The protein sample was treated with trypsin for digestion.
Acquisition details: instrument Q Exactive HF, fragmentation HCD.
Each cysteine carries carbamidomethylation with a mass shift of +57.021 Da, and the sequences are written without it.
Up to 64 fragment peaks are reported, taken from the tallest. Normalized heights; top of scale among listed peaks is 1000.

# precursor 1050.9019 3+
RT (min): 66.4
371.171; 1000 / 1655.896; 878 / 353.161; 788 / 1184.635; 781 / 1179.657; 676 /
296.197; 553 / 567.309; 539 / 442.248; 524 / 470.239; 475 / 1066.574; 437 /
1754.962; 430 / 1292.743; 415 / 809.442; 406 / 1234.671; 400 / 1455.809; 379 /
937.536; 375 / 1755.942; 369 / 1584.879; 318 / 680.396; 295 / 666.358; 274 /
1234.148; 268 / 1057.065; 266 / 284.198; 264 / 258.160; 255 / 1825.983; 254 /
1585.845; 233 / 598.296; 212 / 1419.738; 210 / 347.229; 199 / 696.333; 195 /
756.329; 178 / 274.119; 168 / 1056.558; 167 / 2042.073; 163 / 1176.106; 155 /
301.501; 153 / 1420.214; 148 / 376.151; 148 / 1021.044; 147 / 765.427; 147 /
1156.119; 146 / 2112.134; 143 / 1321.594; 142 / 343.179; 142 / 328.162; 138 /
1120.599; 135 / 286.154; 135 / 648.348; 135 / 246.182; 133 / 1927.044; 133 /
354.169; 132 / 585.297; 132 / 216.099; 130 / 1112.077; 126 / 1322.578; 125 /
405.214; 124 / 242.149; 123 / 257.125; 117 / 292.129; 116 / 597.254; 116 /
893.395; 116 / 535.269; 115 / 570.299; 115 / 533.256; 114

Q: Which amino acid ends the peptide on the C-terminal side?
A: Lysine, written K.

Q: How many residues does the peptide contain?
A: The peptide has 29 residues.

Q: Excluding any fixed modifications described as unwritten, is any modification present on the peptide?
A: No modifications to list.

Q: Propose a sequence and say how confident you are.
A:
1. LTVPSWVGAQANTAVAEYILEKELGYTVK (99%)

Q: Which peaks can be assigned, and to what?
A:
internal PSW 371.171
y14 1655.896
internal PSW-H2O 353.161
y22++ 1184.635
y10 1179.657
b3-H2O 296.197
y5 567.309
internal VPSW 470.239
y9 1066.574
y15 1754.962
y11 1292.743
y7 809.442
y12 1455.809
y8 937.536
y13 1584.879
y6 680.396
b6-H2O 666.358
y23++ 1234.148
y19++ 13C 1057.065
internal WV-CO 258.160
y16 1825.983
internal PSWVGA 598.296
y3 347.229
internal SW 274.119
y19++ 1056.558
y22-NH3++ 1176.106
y18++ 1021.044
b7-H2O 765.427
y21++ 1156.119
y19 2112.134
internal WVG 343.179
internal GAQA 328.162
y20++ 1120.599
internal WV 286.154
y2 246.182
y17 1927.044
internal NT 216.099
y20-NH3++ 1112.077
internal AVA 242.149
internal GAQ 257.125

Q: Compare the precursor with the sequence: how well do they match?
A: m/z (calc) = 1050.8956; error = +6.0 ppm.

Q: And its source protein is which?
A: ABC transporter substrate-binding protein (OGH68_22465, A0ABY6IB75), residues 48 to 76.

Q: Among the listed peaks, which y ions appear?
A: y2, y3, y5, y6, y7, y8, y9, y10, y11, y12, y13, y14, y15, y16, y17, y18, y19, y20, y21, y22 and y23.

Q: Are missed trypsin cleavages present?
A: The missed-cleavage count is 1, with no cut after K22.